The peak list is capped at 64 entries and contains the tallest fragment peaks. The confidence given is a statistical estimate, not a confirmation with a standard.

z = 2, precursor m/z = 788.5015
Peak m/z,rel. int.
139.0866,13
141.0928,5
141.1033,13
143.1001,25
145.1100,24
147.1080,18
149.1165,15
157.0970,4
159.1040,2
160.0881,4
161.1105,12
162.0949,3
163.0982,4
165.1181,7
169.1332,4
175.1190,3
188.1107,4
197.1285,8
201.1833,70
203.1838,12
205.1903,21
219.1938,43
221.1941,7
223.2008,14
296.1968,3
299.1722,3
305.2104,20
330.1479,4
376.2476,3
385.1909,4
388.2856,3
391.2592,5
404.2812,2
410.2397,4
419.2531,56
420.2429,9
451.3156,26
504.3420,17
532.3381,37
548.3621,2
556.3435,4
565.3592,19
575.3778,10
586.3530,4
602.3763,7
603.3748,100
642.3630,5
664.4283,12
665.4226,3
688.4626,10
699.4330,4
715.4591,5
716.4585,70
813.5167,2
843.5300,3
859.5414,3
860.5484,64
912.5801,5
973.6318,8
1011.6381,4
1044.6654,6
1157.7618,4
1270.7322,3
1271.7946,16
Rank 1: (+304.21)-NLAIPVVNK(+304.21)
Confidence in the match: very strong
PTMs: an iTRAQ 8-plex tag on the N-terminus and an iTRAQ 8-plex tag on K9 | Error: -5.4 ppm | Intensity explained: 56% | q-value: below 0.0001 | Order not shown by the fragments: none
Explained peaks: 451.32: y1 | 565.36: y2 | 664.43: y3 | 860.55: y5 | 973.63: y6 | 1044.67: y7 | 1157.76: y8 | 419.25: b1 | 532.34: b2 | 603.37: b3 | 716.46: b4 | 813.52: b5 | 912.58: b6 | 1011.64: b7 | 586.35: b3-NH3 | 699.43: b4-NH3 | 391.26: a1 | 504.34: a2 | 575.38: a3 | 688.46: a4 | 169.13: internal-PV-CO | 197.13: internal-PV | 296.20: internal-PVV | 410.24: internal-PVVN | 305.21: tag ion

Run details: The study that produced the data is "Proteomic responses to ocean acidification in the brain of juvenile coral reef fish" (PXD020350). Source species: Acanthochromis polyacanthus. The protease here was trypsin. Measurements were performed with Q Exactive HF as the instrument.